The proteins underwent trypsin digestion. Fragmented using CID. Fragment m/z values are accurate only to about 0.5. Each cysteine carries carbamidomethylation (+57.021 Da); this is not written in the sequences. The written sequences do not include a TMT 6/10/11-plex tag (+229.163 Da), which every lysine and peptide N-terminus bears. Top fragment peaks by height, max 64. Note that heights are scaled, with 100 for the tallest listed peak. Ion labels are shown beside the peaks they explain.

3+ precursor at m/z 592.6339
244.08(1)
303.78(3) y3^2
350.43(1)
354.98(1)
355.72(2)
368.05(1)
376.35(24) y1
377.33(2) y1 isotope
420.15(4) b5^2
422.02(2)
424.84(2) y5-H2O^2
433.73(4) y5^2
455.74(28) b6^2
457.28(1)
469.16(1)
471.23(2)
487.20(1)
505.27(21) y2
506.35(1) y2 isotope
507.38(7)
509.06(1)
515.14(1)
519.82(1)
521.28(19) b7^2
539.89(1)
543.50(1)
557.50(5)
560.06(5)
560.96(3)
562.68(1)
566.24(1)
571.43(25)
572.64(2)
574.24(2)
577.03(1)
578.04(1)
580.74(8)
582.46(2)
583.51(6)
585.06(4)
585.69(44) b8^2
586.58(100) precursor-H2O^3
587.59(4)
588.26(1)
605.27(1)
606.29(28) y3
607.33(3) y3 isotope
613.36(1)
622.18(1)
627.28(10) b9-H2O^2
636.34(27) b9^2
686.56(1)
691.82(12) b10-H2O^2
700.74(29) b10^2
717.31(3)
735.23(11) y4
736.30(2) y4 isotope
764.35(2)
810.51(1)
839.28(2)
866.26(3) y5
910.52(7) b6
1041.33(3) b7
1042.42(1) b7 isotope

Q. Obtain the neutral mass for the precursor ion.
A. The calculation (m/z − 1.00728) × 3 returns 1774.880 Da.

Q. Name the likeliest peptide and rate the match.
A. LHDDEAMETEK, confident, 99%

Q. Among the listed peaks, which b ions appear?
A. b5, b6, b7, b8, b9 and b10.